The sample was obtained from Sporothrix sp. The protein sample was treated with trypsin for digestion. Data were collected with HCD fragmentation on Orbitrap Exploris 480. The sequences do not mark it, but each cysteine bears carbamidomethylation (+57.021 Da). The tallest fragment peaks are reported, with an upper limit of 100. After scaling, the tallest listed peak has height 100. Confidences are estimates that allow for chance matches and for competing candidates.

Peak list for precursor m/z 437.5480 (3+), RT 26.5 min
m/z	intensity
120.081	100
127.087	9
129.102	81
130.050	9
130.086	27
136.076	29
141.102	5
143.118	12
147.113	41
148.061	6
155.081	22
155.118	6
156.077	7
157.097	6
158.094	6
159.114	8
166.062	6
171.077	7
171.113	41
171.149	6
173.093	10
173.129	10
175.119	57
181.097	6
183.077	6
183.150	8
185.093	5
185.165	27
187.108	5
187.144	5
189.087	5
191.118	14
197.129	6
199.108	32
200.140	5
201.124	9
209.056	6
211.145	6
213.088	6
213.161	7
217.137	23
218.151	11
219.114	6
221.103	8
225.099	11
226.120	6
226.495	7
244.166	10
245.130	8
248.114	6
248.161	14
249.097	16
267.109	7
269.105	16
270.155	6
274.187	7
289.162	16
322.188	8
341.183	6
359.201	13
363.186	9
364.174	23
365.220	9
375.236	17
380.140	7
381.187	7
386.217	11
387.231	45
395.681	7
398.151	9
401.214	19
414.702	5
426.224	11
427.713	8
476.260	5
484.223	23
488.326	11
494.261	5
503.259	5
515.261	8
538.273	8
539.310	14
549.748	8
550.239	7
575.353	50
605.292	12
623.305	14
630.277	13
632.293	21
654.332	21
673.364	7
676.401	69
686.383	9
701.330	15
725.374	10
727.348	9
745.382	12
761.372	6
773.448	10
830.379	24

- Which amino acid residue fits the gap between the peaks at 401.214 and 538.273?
  Taking the difference yields 137.059, in agreement with histidine (H), residue mass 137.059.

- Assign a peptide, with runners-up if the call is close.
  LVMHEYHPER, 99%

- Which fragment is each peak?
  y1 (175.119) | Y immonium (136.076) | a2 (185.165) | y6 (830.379) | y7++ (484.223) | y3 (401.214) | y5 (701.330) | y8++ (549.748) | y4 (538.273) | b2 (213.161) | y1-NH3 (158.094)

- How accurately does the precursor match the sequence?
  Calc. m/z 437.5485, error -1.2 ppm.

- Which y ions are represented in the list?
  y1, y3, y4, y5, y6, y7 and y8.